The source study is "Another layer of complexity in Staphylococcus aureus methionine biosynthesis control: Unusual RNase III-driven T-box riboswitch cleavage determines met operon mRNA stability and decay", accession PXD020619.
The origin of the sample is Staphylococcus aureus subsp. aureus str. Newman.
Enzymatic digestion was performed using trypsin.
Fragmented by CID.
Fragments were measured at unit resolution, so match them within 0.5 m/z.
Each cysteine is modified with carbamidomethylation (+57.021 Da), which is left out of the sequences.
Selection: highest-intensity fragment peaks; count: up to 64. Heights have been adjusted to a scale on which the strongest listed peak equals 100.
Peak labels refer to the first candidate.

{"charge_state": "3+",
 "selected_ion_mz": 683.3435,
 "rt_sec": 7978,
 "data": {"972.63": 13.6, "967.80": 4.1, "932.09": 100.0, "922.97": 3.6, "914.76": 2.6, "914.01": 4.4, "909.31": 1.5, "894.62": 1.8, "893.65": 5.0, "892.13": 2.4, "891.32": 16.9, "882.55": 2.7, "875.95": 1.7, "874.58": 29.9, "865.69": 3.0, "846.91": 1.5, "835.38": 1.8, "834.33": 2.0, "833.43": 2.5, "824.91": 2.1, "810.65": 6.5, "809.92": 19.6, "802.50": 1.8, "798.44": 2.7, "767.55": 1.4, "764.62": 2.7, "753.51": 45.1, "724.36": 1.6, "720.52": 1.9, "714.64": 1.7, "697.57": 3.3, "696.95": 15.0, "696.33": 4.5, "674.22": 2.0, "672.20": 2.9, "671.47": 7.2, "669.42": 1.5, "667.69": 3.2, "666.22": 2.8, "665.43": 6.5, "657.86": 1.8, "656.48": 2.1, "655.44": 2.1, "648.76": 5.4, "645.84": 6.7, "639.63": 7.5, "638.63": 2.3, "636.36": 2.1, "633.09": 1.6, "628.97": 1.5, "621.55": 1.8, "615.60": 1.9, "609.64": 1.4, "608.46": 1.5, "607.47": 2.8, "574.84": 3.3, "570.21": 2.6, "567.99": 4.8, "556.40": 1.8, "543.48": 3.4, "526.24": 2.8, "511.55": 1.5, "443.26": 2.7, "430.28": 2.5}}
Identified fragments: y3 at 443.26, y9²⁺ at 574.84, y11²⁺ at 696.95, y12²⁺ at 753.51, y13²⁺ at 809.92, y14²⁺ at 874.58, y15²⁺ at 932.09, b4 at 430.28, b5-NH3 at 526.24
Rank 1: NADELLDEDVEK(+8)LIEER(+10) [high, 99%]
PTMs: a heavy SILAC label on K12 and a heavy SILAC label on R17 | Formula: C73[13C]12H140N16[15N]6O35 | Calculated mass: 2047.0076 Da | Mass error: +0.5 ppm | Matched intensity: 55% | Organism: Staphylococcus aureus | Measured neutral mass: 2047.009 Da